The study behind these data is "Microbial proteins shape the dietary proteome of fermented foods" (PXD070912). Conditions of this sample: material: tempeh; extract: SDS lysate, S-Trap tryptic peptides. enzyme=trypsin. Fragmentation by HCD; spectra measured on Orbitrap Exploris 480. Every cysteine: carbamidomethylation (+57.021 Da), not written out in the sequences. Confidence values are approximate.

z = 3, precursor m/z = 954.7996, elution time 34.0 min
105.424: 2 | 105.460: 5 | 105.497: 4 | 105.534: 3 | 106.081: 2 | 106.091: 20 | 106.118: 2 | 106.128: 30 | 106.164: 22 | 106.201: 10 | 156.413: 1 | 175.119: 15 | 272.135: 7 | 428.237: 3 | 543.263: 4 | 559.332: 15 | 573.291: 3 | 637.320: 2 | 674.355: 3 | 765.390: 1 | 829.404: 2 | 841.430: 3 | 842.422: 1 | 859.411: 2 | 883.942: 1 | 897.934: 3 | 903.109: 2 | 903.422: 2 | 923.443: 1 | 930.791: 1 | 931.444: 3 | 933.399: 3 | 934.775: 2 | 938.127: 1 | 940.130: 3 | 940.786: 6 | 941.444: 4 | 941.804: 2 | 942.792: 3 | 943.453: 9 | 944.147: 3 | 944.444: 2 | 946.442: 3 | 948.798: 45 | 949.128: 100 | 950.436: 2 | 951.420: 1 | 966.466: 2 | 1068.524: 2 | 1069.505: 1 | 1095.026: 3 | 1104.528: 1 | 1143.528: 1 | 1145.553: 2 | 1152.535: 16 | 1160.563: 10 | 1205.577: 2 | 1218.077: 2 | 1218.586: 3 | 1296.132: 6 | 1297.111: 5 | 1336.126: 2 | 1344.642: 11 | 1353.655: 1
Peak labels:
175.12 → y1
559.33 → y4
674.36 → y5
1068.52 → y8
1205.58 → y9
859.41 → y13++
1160.56 → y19++
1218.08 → y20++
1296.13 → y21++
1353.66 → y22++
272.14 → b2
428.24 → b3
543.26 → b4
573.29 → b10++
637.32 → b11++
829.40 → b14++
897.93 → b15++
966.47 → b16++
1095.03 → b18++
1152.54 → b19++
1344.64 → b22++
950.44 → y15-H2O++
1143.53 → b19-H2O++
1336.13 → b22-NH3++
948.80 → precursor-H2O+++
949.13 → precursor-NH3+++
1218.59 → y20++ 13C
Possible sequences:
1. RDRDFGVVAEQQQQHHQEDQQKR - firm, 99%
Elemental formula: C117H184N44O41; Order taken from the database: F5-E10, Q17-E18, Q20-K22